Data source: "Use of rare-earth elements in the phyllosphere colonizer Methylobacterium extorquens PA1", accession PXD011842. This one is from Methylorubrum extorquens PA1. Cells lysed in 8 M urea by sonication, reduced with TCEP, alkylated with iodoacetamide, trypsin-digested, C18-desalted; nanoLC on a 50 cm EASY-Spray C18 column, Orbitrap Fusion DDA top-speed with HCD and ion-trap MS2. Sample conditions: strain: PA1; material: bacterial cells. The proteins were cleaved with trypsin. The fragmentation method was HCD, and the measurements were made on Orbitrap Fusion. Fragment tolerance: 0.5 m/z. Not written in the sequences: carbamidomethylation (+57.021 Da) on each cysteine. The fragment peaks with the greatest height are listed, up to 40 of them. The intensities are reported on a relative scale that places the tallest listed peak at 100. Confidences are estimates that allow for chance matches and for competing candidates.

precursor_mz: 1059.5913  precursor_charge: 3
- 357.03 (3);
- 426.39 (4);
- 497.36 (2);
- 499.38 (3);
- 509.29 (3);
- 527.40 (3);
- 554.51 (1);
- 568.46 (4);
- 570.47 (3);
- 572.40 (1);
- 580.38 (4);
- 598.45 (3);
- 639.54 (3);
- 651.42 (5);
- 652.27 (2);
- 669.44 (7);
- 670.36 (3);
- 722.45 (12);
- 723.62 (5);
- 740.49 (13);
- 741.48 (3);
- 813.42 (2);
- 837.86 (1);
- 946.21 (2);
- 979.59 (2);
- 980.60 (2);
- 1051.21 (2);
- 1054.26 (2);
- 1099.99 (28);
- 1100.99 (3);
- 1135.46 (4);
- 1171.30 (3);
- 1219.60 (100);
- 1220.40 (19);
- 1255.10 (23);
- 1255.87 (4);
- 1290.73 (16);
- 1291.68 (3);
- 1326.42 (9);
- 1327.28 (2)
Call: TPASGLAAAPAAPPLPGVQAEARPAATGLLLGGGR
Reliability: good, 90%
Modified residues: none; Chemical formula: C140H234N42O42; Monoisotopic mass: 3175.7466 Da; Error: +1.7 ppm; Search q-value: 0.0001; Protein's organism: Methylorubrum extorquens; Observed mass: 3175.752 Da
Assigned peaks:
- 499.38: a6
- 509.29: b6-H2O
- 527.40: b6
- 570.47: a7
- 572.40: y6
- 580.38: b7-H2O
- 598.45: b7
- 651.42: b8-H2O
- 652.27: b8-H2O 13C
- 669.44: b8
- 670.36: b8 13C
- 722.45: b9-H2O
- 723.62: b9-H2O 13C
- 740.49: b9
- 741.48: b9 13C
- 979.59: b12
- 1099.99: y23 2+
- 1135.46: y24 2+
- 1219.60: y26 2+
- 1255.10: y27 2+